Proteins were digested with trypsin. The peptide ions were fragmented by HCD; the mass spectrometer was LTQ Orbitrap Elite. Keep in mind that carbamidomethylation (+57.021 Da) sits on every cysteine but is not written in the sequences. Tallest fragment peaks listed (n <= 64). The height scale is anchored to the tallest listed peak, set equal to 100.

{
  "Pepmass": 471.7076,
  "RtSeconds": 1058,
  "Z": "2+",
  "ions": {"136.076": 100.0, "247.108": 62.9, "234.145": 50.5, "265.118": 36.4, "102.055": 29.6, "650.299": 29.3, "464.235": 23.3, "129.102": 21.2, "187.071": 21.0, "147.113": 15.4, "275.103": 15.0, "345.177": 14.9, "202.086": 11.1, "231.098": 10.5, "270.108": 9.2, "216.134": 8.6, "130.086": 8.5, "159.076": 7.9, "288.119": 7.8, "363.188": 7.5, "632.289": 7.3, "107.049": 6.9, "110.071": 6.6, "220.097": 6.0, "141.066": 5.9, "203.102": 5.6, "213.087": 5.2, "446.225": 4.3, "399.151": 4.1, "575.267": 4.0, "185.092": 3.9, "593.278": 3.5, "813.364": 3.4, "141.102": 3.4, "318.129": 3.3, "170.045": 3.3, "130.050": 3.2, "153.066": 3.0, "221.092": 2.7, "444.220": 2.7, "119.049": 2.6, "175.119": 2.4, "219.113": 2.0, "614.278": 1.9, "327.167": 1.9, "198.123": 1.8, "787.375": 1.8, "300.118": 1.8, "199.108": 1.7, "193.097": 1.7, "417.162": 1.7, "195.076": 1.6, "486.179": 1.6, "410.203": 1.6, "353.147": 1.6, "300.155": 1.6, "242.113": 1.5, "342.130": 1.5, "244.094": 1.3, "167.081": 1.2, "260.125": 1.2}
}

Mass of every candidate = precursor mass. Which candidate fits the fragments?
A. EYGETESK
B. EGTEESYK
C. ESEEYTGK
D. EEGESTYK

A, sequence EYGETESK. Ion matches (b and y): 7 for A, 5 for B, 2 for C and 2 for D.

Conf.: very high
Ions assigned:
102.055  a1+
129.102  y1-H2O+
130.086  y1-NH3+
136.076  imm(Y)
147.113  y1+
159.076  int GE-CO
187.071  int GE
193.097  int YG-CO
203.102  int ET-CO
213.087  int ET-H2O
216.134  y2-H2O+
221.092  int YG
231.098  int ET
234.145  y2+
265.118  a2+
270.108  int GET-H2O
275.103  b2-H2O+
288.119  int GET
300.118  int TES-H2O
318.129  int TES
345.177  y3-H2O+
363.188  y3+
417.162  int GETE
446.225  y4-H2O+
464.235  y4+
575.267  y5-H2O+
593.278  y5+
632.289  y6-H2O+
650.299  y6+
813.364  y7+